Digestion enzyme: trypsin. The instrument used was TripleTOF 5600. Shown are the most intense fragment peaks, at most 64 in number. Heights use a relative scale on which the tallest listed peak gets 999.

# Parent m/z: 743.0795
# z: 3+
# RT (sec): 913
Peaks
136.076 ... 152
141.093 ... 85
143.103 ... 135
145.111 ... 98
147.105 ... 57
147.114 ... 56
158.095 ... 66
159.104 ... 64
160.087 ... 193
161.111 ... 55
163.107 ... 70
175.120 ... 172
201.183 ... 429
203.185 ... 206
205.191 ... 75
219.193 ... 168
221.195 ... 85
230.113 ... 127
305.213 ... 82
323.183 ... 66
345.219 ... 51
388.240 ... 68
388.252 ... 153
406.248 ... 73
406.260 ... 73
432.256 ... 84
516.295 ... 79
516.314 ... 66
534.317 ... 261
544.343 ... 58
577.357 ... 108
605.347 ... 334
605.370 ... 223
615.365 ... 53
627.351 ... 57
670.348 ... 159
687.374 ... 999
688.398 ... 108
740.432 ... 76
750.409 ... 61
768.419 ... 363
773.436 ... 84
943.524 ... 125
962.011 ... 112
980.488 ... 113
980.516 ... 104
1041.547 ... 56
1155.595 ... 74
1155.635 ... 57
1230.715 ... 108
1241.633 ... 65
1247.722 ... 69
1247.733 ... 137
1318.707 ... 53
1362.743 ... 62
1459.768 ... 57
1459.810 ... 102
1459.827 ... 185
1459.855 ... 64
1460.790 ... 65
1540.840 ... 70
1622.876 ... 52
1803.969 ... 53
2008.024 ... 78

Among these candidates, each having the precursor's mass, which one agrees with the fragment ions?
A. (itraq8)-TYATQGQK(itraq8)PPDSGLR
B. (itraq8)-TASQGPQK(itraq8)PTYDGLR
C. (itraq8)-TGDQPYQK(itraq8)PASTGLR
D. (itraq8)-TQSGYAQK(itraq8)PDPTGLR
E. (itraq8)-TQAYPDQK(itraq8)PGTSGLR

Chosen: E ((itraq8)-TQAYPDQK(itraq8)PGTSGLR).

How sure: 99%
Peak identities: y1 +R 175.120 | y3 +GL 345.219 | y4 +S 432.256 | y7 +PGT 687.374 | y9 +QK(itraq8) 1247.733 | y10 +D 1362.743 | y11 +P 1459.810 | y12 +Y 1622.876 | b1 +(itraq8)-T 406.260 | b2 +Q 534.317 | b3 +A 605.347 | b4 +Y 768.419 | b6 +PD 980.488 | b8 +QK(itraq8) 1540.840 | y1-NH3 158.095 | y7-NH3 670.348 | y9-NH3 1230.715 | y9-H2O++ 615.365 | y14-H2O 1803.969 | b2-H2O 516.314 | b4-H2O 750.409 | b13-NH3++ 962.011 | a3 577.357 | Y immonium 136.076 | tag ion 305.213